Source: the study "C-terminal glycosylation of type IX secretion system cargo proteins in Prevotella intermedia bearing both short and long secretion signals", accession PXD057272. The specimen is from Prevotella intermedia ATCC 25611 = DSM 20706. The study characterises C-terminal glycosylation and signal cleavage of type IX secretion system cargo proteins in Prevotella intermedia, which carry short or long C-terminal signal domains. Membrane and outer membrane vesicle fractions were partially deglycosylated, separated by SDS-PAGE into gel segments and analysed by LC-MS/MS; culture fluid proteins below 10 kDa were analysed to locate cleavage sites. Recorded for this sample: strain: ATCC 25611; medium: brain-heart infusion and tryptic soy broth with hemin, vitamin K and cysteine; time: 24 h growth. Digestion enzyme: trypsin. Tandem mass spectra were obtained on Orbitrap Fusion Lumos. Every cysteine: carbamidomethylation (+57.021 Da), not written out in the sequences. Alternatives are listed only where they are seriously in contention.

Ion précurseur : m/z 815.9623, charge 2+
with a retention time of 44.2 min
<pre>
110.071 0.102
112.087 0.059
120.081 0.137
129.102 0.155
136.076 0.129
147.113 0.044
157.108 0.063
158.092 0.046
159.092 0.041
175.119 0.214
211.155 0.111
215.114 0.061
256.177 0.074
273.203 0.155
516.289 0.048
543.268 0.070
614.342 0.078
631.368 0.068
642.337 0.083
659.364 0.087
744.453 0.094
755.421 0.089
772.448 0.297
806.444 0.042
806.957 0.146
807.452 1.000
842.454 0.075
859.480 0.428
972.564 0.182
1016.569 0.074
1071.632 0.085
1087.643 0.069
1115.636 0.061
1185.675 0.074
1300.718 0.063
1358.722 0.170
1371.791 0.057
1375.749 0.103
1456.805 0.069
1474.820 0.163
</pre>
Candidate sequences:
#1 RVW(kyn)NVIPFVGAGVGR (confidence 90%)
Modified residues: oxidation to kynurenine on W3; Calculated monoisotopic mass: 1629.9103 Da; Error: -0.2 ppm; Share of listed intensity explained: 83%; Backbone bonds with an ion: 10 of 14; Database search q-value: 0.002; Neutral mass: 1629.910 Da; Residues the ladder does not order: P7-F8, G10-G12, V13-G14
Ions assigned: 807.452 p-NH3++, 859.480 y(9), 772.448 b(6), 175.119 y(1), 972.564 y(10), 1358.722 y(13)-NH3, 1474.820 y(14), 806.957 p-H2O++, 120.081 F immonium, 1375.749 y(13), 744.453 a(6), 755.421 b(6)-NH3, 659.364 b(5), 1071.632 y(11), 642.337 b(5)-NH3, 842.454 y(9)-NH3, 256.177 b(2), 1185.675 y(12), 1016.569 b(8), 543.268 b(4)-NH3, 1087.643 a(9), 1456.805 b(14), 631.368 a(5), 1300.718 b(12), 157.108 y(1)-H2O, 215.114 y(2)-NH3, 1115.636 b(9), 112.087 R-NH3 immonium, 516.289 y(6), 158.092 y(1)-NH3, 159.092 W immonium